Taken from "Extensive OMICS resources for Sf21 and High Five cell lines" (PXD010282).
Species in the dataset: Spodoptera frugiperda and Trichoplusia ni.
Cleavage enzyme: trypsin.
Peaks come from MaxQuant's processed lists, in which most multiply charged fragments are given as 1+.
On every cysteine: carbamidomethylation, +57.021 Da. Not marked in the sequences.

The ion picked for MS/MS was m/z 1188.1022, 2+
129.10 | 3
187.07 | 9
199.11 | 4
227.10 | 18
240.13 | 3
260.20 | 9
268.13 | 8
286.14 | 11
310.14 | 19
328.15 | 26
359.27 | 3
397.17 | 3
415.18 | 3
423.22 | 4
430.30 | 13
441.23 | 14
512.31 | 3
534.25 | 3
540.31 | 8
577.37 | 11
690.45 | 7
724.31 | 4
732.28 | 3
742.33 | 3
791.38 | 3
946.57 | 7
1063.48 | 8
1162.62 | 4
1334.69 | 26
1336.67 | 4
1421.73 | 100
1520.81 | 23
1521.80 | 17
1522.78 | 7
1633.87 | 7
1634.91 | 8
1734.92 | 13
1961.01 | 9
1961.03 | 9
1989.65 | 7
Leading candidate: EGVEPETLVSGDTDQQLFAVLK, probability 99%
Mods: none; Elemental formula: C104H167N25O38; Monoisotopic mass: 2374.1904 Da; Matched intensity: 82%; Bond coverage: 15 of 21; Measured neutral mass: 2374.190 Da; Residues the ladder does not order: E1-G2, P5-E6, G11-D12, T13-D14, L21-K22
Assignments:
y2 260.20
y3 359.27
y4 430.30
y5 577.37
y6 690.45
y8 946.57
y10 1162.62
y12 1334.69
y13 1421.73
y14 1520.81
y15 1633.87
y16 1734.92
y18 1961.03
b2 187.07
b3 286.14
b4 415.18
b7 742.33
y1-H2O 129.10
b3-H2O 268.13
b4-H2O 397.17
b7-H2O 724.31
internal EP-CO 199.11
internal EP 227.10
internal PET-H2O 310.14
internal PET 328.15
internal PETL 441.23
internal PETLV 540.31